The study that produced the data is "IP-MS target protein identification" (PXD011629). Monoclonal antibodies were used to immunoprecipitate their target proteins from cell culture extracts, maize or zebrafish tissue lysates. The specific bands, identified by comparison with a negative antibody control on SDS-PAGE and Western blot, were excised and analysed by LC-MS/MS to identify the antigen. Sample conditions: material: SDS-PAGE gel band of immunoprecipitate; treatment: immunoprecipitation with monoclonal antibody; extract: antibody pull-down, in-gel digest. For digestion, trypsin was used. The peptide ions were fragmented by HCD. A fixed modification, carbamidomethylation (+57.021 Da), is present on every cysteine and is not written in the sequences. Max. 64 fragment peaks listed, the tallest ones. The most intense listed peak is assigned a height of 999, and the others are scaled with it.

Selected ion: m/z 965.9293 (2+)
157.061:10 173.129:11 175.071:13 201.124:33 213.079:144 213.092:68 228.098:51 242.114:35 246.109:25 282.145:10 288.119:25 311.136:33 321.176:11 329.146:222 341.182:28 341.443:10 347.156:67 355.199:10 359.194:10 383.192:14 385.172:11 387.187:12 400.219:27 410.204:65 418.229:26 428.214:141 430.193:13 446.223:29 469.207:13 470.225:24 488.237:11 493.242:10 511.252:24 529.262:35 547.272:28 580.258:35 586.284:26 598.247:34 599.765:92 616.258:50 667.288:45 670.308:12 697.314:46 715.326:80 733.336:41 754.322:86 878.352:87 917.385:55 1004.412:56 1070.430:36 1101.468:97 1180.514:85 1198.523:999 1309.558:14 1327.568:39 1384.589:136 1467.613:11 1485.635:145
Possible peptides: {"SSATVTGEPPSYSSGSDSSK": "99%"}
PTMs: none
Mass error: +0.0 ppm
Explained intensity: 78%
Species: Homo sapiens
Interpreted peaks:
157.061 10 b2-H2O
173.129 11 internal TV-CO
175.071 13 b2
201.124 33 internal TV
213.079 144 ?
213.092 68 ?
228.098 51 b3-H2O
242.114 35 ?
246.109 25 b3
282.145 10 internal PPS
288.119 25 internal TGE
311.136 33 ?
321.176 11 y3
329.146 222 b4-H2O
341.182 28 ?
341.443 10 ?
347.156 67 b4
355.199 10 ?
359.194 10 internal SATV
383.192 14 ?
385.172 11 internal TGEP
387.187 12 internal VTGE
400.219 27 ?
410.204 65 ?
418.229 26 a5
428.214 141 b5-H2O
430.193 13 ?
446.223 29 b5
469.207 13 ?
470.225 24 ?
488.237 11 ?
493.242 10 ?
511.252 24 ?
529.262 35 b6-H2O
547.272 28 b6
580.258 35 y6
586.284 26 b7-H2O
598.247 34 ?
599.765 92 y12^2
616.258 50 ?
667.288 45 y7
670.308 12 ?
697.314 46 ?
715.326 80 b8-H2O
733.336 41 b8
754.322 86 y8
878.352 87 ?
917.385 55 y9
1004.412 56 y10
1070.430 36 ?
1101.468 97 y11
1180.514 85 y12-H2O
1198.523 999 y12
1309.558 14 y13-H2O
1327.568 39 y13
1384.589 136 y14
1467.613 11 y15-H2O
1485.635 145 y15